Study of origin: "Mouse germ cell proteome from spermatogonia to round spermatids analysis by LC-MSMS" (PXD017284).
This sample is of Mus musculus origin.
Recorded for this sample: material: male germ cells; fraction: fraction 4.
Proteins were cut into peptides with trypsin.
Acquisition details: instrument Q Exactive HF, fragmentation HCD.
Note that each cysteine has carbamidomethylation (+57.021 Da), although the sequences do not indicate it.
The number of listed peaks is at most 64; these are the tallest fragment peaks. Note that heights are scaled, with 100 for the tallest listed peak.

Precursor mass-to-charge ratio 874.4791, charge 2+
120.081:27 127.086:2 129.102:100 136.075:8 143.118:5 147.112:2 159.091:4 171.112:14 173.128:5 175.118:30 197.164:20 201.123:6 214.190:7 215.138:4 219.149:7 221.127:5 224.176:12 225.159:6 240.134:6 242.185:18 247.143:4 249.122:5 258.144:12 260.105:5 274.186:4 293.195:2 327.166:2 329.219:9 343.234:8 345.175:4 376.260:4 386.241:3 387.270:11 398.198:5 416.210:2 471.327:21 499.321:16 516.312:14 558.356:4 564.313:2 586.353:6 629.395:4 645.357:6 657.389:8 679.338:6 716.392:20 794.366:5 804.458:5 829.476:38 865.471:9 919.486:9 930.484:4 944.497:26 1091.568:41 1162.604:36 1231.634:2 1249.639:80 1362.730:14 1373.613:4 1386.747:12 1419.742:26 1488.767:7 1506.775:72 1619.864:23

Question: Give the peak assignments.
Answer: y1 +R 175.12; y2 +V 274.19; y3 +L 387.27; y4 +E 516.31; y5 +E 645.36; y6 +A 716.39; y7 +I 829.48; y8 +D 944.50; y9 +F 1091.57; y10 +A 1162.60; y11 +S 1249.64; y12 +L 1362.73; y13 +G 1419.74; y14 +S 1506.78; y15 +L 1619.86; b2 +KL 242.19; b3 +S 329.22; b4 +G 386.24; b5 +L 499.32; b6 +S 586.35; b7 +A 657.39; b8 +F 804.46; b9 +D 919.49; y11-H2O 1231.63; y14-H2O 1488.77; b2-H2O 224.18; b2-NH3 225.16; a2 214.19; a5 471.33; a6 558.36; a7 629.40; parent-H2O^2+ 865.47; int(GL-CO) 143.12; int(GL) 171.11; int(LS-CO) 173.13; int(LS) 201.12; int(LSG-H2O) 240.13; int(LSG) 258.14; int(SGLS) 345.18; imm F 120.08

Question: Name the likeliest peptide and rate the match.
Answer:
1) KLSGLSAFDIAEELVR	99%

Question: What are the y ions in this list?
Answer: y1, y2, y3, y4, y5, y6, y7, y8, y9, y10, y11, y12, y13, y14 and y15.